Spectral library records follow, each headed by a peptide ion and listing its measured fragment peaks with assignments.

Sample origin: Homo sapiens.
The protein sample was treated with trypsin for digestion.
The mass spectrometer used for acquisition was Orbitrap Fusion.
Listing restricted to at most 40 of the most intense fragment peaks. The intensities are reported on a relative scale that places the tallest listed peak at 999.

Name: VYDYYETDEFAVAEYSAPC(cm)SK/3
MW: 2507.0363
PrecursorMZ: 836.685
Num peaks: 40
171.112 65 int. AV
173.091 61 int. AE-CO
173.128 85
173.420 627
201.086 119 int. AE
234.144 113 y2
235.143 154 a2
259.074 63 int. PC(cm)
263.139 61 b2
346.107 61 int. PC(cm)S
378.166 184 b3
480.356 72
480.435 80
492.212 999 y4
541.232 95 b4
557.233 60
563.249 348 y5
650.282 396 y6
652.262 64
663.759 60
698.778 108
704.290 61 b5
783.376 98
804.408 66
809.952 64
813.342 618 y7
916.350 78
942.387 499 y8
1013.422 845 y9
1049.415 89 b8
1063.394 81
1112.487 263 y10
1178.449 380 b9
1183.519 110 y11
1297.522 78 a10
1325.517 102 b10
1326.510 125 b10 iso1
1378.527 67
1396.549 322 b11
1640.950 62
ID confidence: near certain

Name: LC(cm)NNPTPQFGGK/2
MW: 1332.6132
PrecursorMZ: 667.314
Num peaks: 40
129.101 45 y1-H2O
134.027 40
173.442 268
201.097 67 int. NN-CO
204.135 40 y2
229.092 112 int. NN
247.110 236 a2
261.155 165 y3
275.105 183 b2
276.066 68 int. C(cm)N
326.108 44
355.069 98
359.029 208
389.149 58 b3
390.104 50
408.224 196 y4
416.221 64 y8 2+
429.088 58
440.729 39
456.215 58
458.169 75
475.196 39 a4
486.165 73 b4-NH3
503.192 122 b4
513.237 37
525.742 48
526.161 38
593.745 105
615.316 38
633.335 688 y6
658.322 107
658.802 62 p-NH3 2+
684.268 68 b6-NH3
734.384 148 y7
813.423 67 y8-H2O
831.435 999 y8
945.478 128 y9
1059.520 175 y10
1203.521 43
1231.503 69
ID confidence: near certain